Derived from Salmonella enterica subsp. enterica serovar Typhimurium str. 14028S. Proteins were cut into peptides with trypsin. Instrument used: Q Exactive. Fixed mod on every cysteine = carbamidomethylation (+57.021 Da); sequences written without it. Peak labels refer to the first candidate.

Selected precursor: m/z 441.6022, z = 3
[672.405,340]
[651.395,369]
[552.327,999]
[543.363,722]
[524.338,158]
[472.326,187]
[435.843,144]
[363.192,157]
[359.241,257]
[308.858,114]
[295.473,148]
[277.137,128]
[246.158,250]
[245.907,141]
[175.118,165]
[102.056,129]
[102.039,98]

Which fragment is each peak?
175.118 y1 +R; 246.158 y2 +A; 359.241 y3 +L; 472.326 y4 +L; 543.363 y5 +A; 672.405 y6 +E; 552.327 b5; 651.395 b6 +V; 102.056 imm E

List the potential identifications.
QRPVAVEALLAR (99%)